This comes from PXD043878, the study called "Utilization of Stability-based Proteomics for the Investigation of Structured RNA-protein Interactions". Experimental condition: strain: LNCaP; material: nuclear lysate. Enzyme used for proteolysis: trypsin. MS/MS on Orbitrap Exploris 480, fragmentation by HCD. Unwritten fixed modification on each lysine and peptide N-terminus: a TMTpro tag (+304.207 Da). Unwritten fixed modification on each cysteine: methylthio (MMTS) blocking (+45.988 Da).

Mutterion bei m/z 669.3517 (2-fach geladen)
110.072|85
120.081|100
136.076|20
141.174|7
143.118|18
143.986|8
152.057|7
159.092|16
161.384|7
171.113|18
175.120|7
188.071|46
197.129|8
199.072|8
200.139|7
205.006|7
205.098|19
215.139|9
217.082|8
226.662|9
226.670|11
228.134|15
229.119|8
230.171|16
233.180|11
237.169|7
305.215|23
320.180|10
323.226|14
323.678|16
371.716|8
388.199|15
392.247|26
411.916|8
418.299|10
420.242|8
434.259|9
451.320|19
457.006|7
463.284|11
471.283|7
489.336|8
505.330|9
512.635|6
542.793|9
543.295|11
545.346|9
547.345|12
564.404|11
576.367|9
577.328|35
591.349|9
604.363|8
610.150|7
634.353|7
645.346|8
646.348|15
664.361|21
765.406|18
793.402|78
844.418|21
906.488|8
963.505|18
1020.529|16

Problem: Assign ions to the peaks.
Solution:
205.10: y1
392.25: b1
463.28: b2
577.33: b3
664.36: b4
793.40: b5
906.49: b6
963.51: b7
1020.53: b8
646.35: b4-H2O
765.41: a5
228.13: LGG internal
159.09: imm W
305.22: cleaved tag

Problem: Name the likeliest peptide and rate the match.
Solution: SANSELGGIW
Estimated confidence: near certain

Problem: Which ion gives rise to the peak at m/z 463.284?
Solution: The peak at m/z 463.284 is the ion b2, which here means the first 2 residues (SA), charge 1+.

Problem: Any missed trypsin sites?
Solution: The peptide contains none.

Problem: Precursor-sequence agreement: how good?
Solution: m/z (calc) = 669.3547; error = -4.4 ppm.

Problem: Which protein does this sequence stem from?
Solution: COP9 signalosome complex subunit 8 (COPS8, Q99627), residues 66 to 75.